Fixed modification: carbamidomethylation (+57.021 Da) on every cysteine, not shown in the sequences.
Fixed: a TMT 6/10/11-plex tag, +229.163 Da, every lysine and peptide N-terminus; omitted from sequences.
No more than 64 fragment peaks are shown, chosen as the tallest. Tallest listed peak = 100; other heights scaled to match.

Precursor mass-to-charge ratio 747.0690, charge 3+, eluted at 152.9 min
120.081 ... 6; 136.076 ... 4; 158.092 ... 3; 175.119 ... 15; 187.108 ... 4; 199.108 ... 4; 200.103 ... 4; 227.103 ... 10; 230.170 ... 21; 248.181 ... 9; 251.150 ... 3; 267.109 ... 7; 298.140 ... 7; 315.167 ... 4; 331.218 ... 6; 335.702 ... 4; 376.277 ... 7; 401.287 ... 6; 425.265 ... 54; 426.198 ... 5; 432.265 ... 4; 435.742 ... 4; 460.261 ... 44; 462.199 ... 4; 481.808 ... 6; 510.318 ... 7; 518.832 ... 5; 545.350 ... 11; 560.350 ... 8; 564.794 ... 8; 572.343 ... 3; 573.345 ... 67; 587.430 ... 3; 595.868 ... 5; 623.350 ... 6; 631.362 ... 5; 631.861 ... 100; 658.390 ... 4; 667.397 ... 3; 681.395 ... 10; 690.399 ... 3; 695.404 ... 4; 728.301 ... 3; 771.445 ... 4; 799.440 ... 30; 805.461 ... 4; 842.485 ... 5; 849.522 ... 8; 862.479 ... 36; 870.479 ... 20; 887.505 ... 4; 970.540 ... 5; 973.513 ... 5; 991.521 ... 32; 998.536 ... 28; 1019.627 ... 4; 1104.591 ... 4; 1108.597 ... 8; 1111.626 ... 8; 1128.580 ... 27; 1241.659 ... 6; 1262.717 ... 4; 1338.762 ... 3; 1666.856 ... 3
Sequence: TEIPEAQIHEGFQELLR
Est. probability: 0.99
Molecular formula: C97[13C]4H160N25[15N]O31 | Calculated monoisotopic mass: 2238.1847 Da | Explained intensity: 61% | Cleavages seen: 13 of 16 | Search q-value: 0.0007 | Protein's organism: Homo sapiens | Neutral mass: 2238.185 Da | Order not fixed by the main ion series: P4-E5, Q13-E14
Identified fragments:
* 175.119 = y1
* 401.287 = y3
* 658.390 = y5
* 805.461 = y6
* 862.479 = y7
* 991.521 = y8
* 1128.580 = y9
* 564.794 = y9 2+
* 1241.659 = y10
* 1666.856 = y14
* 331.218 = b1
* 460.261 = b2
* 573.345 = b3
* 799.440 = b5
* 870.479 = b6
* 998.536 = b7
* 1111.626 = b8
* 158.092 = y1-NH3
* 973.513 = y8-H2O
* 432.265 = a2
* 545.350 = a3
* 771.445 = a5
* 842.485 = a6
* 970.540 = a7
* 199.108 = int. PE-CO
* 200.103 = int. AQ
* 227.103 = int. PE
* 251.150 = int. IH
* 267.109 = int. HE
* 298.140 = int. PEA
* 426.198 = int. PEAQ
* 462.199 = int. EGFQ
* 120.081 = imm(F)
* 230.170 = tag ion

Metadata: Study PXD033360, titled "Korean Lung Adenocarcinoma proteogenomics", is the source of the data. Sample from Homo sapiens. The sample: material: lung tissue; clinical group: never-smoker lung adenocarcinoma without EGFR or ALK alteration; extract: tryptic peptides, high-pH reversed-phase fraction, global proteome; fraction: 6. enzyme=trypsin. The mass spectrometer used was Q Exactive, with HCD as the fragmentation method.